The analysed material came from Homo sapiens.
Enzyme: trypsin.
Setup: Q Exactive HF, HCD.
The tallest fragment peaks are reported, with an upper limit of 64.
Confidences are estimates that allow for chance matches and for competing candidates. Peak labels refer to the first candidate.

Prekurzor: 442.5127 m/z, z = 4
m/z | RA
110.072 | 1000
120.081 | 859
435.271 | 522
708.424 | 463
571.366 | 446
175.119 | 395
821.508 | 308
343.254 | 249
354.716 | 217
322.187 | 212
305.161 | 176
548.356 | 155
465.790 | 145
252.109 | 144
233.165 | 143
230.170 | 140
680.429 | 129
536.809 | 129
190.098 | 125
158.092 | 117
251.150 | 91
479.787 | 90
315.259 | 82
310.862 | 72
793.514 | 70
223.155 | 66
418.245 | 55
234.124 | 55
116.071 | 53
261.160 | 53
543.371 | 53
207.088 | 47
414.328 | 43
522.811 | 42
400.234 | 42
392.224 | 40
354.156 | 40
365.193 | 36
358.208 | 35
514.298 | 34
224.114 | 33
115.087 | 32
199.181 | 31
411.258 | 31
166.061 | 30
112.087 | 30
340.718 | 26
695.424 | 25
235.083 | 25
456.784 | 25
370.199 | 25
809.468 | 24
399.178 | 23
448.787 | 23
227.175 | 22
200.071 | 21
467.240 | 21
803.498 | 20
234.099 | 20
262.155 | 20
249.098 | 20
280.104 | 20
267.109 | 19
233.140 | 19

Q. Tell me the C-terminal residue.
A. R = arginine.

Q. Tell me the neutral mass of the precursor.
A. 1766.022 Da, found by subtracting 1.00728 from the m/z and multiplying the difference by 4.

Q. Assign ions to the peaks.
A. 175.12: y1+ +R | 322.19: y2+ +F | 435.27: y3+ +L | 548.36: y4+ +I | 695.42: y5+ +F | 809.47: y6+ +N | 343.25: b1+ +(tmt)-L | 571.37: b3+ +VE | 708.42: b4+ +H | 354.72: b4++ | 821.51: b5+ +L | 411.26: b5++ | 479.79: b6++ +H | 536.81: b7++ +N | 358.21: b7+++ | 158.09: y1-NH3+ | 305.16: y2-NH3+ | 418.25: y3-NH3+ | 803.50: b5-H2O+ | 315.26: a1+ | 414.33: a2+ | 543.37: a3+ | 680.43: a4+ | 793.51: a5+ | 199.18: internal IL-CO | 223.16: internal HL-CO | 224.11: internal HN-CO | 227.18: internal IL | 233.17: internal FI-CO | 249.10: internal EH-H2O | 251.15: internal HL | 252.11: internal HN | 261.16: internal FI | 267.11: internal EH | 365.19: internal LHN | 399.18: internal HNF | 110.07: immonium H | 112.09: immonium R-NH3 | 120.08: immonium F | 230.17: tag ion

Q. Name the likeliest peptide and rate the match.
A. (tmt)-LVEHLHNFILFR
How sure: 99%